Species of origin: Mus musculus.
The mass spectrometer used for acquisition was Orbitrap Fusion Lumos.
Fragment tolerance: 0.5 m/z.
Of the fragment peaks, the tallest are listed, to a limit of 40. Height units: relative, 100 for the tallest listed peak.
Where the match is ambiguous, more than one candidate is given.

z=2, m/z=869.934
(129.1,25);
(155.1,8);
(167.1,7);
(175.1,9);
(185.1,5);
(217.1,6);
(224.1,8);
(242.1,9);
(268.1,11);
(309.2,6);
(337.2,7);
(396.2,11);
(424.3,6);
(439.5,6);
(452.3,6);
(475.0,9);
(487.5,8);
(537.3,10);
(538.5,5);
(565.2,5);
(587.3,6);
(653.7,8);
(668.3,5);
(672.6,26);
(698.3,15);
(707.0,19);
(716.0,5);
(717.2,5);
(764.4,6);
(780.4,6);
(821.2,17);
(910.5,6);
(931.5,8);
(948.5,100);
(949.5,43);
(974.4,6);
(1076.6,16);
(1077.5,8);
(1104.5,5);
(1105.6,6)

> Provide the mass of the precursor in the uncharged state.
It is 1737.853 Da, since (m/z − 1.00728) × 2 gives that value.

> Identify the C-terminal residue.
Arginine, symbol R.

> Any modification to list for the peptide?
Yes. What should be reported: phosphorylation on S3.

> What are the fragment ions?
- y1, 175.1
- y6, 780.4
- y8, 948.5
- y12(2+), 672.6
- b3, 396.2
- y13-H3PO4(2+), 707.0
- y14-H3PO4(2+), 764.4
- b5-H3PO4, 452.3
- y9 or b11-H3PO4, 1076.6
- p-H3PO4(2+), 821.2
- y8 13C, 949.5

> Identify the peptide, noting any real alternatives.
IDS(+79.97)PGLKPASQQVYR 99%

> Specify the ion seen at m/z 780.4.
The annotation at m/z 780.4 is y6, which stands for the last 6 residues (SQQVYR), charge 1+.

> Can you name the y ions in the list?
y1, y6, y8 and y12.

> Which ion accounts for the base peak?
m/z 948.5 is assigned as y8, that is, the last 8 residues (PASQQVYR), charge 1+.

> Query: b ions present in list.
b3.